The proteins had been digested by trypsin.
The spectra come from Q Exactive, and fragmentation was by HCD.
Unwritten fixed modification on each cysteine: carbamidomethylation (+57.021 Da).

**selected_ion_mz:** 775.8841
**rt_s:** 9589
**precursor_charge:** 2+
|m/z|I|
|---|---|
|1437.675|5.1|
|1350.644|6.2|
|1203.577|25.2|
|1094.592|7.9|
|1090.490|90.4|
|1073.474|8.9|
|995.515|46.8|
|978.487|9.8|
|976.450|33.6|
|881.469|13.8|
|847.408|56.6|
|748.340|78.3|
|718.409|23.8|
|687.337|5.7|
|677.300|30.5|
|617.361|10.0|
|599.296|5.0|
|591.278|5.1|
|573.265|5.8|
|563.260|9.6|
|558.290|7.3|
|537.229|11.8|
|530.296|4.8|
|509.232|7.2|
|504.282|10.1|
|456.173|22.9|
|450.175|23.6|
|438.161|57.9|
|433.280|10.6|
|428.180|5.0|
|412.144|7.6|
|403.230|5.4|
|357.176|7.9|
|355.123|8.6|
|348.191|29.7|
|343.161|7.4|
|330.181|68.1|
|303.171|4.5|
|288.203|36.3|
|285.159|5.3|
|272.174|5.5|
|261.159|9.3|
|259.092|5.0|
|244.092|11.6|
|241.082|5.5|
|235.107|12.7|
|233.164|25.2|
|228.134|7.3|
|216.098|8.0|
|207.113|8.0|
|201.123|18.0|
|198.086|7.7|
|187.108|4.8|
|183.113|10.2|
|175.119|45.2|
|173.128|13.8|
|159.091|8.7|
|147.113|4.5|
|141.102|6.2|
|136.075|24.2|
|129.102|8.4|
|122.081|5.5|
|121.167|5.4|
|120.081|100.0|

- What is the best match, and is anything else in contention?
  ISFINEVANICDR
Match confidence: very high

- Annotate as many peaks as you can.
  imm F = 120.08; a2 = 173.13; y1 = 175.12; b2-H2O = 183.11; b2 = 201.12; internal SF-CO = 207.11; internal NE-CO = 216.10; internal IN = 228.13; internal FI-CO = 233.16; internal SF = 235.11; internal NE = 244.09; internal FI = 261.16; b3-H2O = 330.18; internal NEV = 343.16; b3 = 348.19; internal INE = 357.18; y3 = 450.18; b5-NH3 = 558.29; y4 = 563.26; y5 = 677.30; b6-NH3 = 687.34; y6 = 748.34; y7 = 847.41; y8 = 976.45; y9-NH3 = 1073.47; y9 = 1090.49; y10 = 1203.58; y11 = 1350.64; y12 = 1437.68

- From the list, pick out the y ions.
  y1, y3, y4, y5, y6, y7, y8, y9, y10, y11 and y12.

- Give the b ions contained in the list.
  b2 and b3.

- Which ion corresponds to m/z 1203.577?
  Peak at m/z 1203.577, assigned y10: the last 10 residues (INEVANICDR), charge 1+.